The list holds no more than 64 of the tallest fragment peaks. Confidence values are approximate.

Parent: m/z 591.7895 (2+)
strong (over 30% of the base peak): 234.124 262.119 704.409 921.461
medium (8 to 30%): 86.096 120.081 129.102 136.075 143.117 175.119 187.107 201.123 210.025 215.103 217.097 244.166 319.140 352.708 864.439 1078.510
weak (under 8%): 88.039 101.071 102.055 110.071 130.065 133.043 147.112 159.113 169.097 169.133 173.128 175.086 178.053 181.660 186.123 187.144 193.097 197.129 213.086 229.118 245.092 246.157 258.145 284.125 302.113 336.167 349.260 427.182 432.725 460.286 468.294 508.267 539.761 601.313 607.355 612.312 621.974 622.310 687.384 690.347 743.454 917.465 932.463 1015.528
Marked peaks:
m/z 704.41: y6
m/z 921.46: y8
m/z 234.12: a2
m/z 262.12: b2
m/z 86.10: imm. L/I
m/z 120.08: imm. F
m/z 864.44: y7
m/z 319.14: b3
m/z 175.12: y1
m/z 352.71: y6(2+)
m/z 133.04: imm. C(cam)
m/z 687.38: y6-17
m/z 607.36: y5
m/z 460.29: y4
m/z 246.16: y2
m/z 302.11: b3-17
m/z 245.09: b2-17
m/z 432.73: y7(2+)
Call: NFGC[+57.0215]PFTLAR - very strong
Modified residues: carbamidomethylation on C4; Chemical formula: C53H79N15O14S; Calculated mass: 1181.5652 Da; Precursor error: -0.6 ppm; Bonds covered: 7 of 9; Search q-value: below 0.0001; Source protein: F-box only protein 30 (Fbxo30, Q8BJL1); Protein positions: 65-74; Measured neutral mass: 1181.564 Da; Order not shown by the fragments: N1-F2, T7-L8

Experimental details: Taxonomy: Mus musculus. Recorded for this sample: material: keratinocytes; genotype: Cre-inducible TurboID-MAP3K1 transgenic. Peptides were generated by digestion with trypsin. Recorded with HCD fragmentation (instrument: Orbitrap Eclipse).